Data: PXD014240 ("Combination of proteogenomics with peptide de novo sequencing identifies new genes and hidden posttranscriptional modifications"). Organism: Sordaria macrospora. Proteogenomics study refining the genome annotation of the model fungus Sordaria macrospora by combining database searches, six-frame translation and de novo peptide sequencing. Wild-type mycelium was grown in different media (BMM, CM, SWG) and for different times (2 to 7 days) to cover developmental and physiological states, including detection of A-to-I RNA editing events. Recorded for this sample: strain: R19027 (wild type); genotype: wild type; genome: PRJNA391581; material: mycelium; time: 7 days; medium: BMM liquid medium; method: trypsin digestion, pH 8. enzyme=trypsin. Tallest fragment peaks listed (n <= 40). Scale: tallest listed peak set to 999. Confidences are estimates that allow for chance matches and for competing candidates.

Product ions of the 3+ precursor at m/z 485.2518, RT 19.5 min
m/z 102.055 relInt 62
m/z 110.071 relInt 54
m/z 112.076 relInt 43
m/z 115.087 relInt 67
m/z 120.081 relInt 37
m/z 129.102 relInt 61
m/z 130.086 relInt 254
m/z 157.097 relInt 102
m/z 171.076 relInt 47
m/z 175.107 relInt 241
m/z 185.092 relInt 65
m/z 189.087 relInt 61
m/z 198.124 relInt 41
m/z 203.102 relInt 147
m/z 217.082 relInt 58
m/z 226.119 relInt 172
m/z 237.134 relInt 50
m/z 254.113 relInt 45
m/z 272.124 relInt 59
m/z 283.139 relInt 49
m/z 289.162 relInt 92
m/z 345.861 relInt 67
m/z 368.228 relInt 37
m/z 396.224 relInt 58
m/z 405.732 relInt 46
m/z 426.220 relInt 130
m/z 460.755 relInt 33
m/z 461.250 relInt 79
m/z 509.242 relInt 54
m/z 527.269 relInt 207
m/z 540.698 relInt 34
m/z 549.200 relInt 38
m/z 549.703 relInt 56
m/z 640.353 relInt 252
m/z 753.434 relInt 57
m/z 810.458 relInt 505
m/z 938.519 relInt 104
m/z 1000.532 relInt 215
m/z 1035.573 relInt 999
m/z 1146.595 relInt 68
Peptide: TTSEPQGLLTHGGR
Reliability: 99%
Modifications: none | Error: +1.0 ppm | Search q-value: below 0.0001 | From protein: Ceramide glucosyltransferase (SMACR_03191, A0A8S9A715) | Precursor neutral mass: 1452.734 Da | Order taken from the database: S3-E4, G12-R14
Ion assignments:
m/z 102.055 relInt 62 annotation imm. E
m/z 110.071 relInt 54 annotation imm. H
m/z 112.076 relInt 43 annotation n/a
m/z 115.087 relInt 67 annotation n/a
m/z 120.081 relInt 37 annotation n/a
m/z 129.102 relInt 61 annotation n/a
m/z 130.086 relInt 254 annotation n/a
m/z 157.097 relInt 102 annotation n/a
m/z 171.076 relInt 47 annotation int. TS-H2O
m/z 175.107 relInt 241 annotation a2
m/z 185.092 relInt 65 annotation b2-H2O
m/z 189.087 relInt 61 annotation int. TS
m/z 198.124 relInt 41 annotation int. PQ-CO
m/z 203.102 relInt 147 annotation b2
m/z 217.082 relInt 58 annotation int. SE
m/z 226.119 relInt 172 annotation int. PQ
m/z 237.134 relInt 50 annotation n/a
m/z 254.113 relInt 45 annotation n/a
m/z 272.124 relInt 59 annotation b3-H2O
m/z 283.139 relInt 49 annotation int. PQG
m/z 289.162 relInt 92 annotation y3
m/z 345.861 relInt 67 annotation n/a
m/z 368.228 relInt 37 annotation n/a
m/z 396.224 relInt 58 annotation int. PQGL
m/z 405.732 relInt 46 annotation y8^2+
m/z 426.220 relInt 130 annotation y4
m/z 460.755 relInt 33 annotation y9-H2O^2+
m/z 461.250 relInt 79 annotation y9-NH3^2+
m/z 509.242 relInt 54 annotation n/a
m/z 527.269 relInt 207 annotation y5
m/z 540.698 relInt 34 annotation n/a
m/z 549.200 relInt 38 annotation n/a
m/z 549.703 relInt 56 annotation n/a
m/z 640.353 relInt 252 annotation y6
m/z 753.434 relInt 57 annotation y7
m/z 810.458 relInt 505 annotation y8
m/z 938.519 relInt 104 annotation y9
m/z 1000.532 relInt 215 annotation n/a
m/z 1035.573 relInt 999 annotation y10
m/z 1146.595 relInt 68 annotation y11-H2O